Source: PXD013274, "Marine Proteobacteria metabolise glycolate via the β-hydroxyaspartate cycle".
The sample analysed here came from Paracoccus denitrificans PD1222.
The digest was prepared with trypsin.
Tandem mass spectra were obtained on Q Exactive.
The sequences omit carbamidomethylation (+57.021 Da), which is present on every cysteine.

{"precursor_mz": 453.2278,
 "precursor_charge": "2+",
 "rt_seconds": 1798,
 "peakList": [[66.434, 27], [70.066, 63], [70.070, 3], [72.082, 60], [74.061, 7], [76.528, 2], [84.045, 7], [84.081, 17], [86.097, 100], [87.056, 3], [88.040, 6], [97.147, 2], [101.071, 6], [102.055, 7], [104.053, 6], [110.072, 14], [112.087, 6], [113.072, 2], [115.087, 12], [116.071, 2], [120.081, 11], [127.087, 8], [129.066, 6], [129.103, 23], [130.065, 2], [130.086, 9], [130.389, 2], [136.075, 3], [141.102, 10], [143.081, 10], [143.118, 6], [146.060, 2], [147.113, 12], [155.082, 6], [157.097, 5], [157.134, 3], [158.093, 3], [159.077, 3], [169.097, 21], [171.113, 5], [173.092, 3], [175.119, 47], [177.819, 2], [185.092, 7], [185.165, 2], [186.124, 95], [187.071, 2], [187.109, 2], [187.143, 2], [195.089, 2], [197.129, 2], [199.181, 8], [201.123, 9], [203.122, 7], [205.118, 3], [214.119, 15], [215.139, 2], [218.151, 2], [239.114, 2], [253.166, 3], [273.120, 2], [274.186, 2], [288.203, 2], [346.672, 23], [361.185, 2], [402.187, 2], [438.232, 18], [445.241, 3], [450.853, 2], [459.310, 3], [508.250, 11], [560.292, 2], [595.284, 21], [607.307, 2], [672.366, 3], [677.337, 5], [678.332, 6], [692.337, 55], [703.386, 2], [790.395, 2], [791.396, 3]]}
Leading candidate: NVPSFADR (prob. 99%)
Modifications: none; Monoisotopic mass: 904.4403 Da; Bond coverage: 5 of 7; From protein: Trans-3-hydroxy-L-proline dehydratase (Pden_1184, A1B195); Residues: 143-150; Organism: Paracoccus denitrificans
Fragment annotation: 186.124: a2; 70.066: P immonium; 72.082: V immonium; 692.337: y6; 175.119: y1; 346.672: y6++; 595.284: y5; 214.119: b2; 508.250: y4; 120.081: F immonium; 185.092: int. PS; 112.087: R-NH3 immonium; 88.040: D immonium; 157.097: int. PS-CO; 87.056: a1; 158.093: y1-NH3; 159.077: int. AD-CO; 187.071: int. AD; 273.120: y2-NH3; 197.129: int. VP; 361.185: y3